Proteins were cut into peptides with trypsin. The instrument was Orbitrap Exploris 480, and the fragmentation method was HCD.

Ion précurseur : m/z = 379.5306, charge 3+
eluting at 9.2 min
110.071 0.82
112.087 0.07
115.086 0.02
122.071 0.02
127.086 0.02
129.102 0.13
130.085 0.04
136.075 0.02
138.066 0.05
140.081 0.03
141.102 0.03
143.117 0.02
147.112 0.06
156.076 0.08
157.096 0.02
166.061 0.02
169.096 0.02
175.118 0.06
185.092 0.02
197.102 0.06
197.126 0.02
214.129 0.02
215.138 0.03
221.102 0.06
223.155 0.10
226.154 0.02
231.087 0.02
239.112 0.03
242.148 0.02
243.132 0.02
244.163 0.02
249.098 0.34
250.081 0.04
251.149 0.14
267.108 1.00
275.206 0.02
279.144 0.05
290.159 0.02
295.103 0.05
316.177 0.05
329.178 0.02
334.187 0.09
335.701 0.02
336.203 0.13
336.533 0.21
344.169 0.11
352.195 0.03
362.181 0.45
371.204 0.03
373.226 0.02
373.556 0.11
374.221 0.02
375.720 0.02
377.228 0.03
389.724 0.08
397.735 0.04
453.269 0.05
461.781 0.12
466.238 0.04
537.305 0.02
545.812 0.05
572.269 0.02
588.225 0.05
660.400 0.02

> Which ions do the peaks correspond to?
147.11  y1 +K
371.20  y3 +HS
572.27  y5 +SN
251.15  b2 +HL
352.20  b3 +T
466.24  b4 +N
129.10  y1-H2O
130.09  y1-NH3
334.19  b3-H2O
223.16  a2
329.18  int. LTN
110.07  imm H

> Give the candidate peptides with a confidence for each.
1) HLTNVSNHSK [very high]

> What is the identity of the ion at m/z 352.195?
That peak, m/z 352.195, is b3: the first 3 residues (HLT), charge 1+.

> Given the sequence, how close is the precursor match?
The computed m/z is 379.5317; the error is therefore -3.0 ppm.

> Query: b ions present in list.
b2, b3 and b4.

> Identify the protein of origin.
Rho GTPase-activating protein 10 (ARHGAP10, A1A4S6), residues 516 to 525.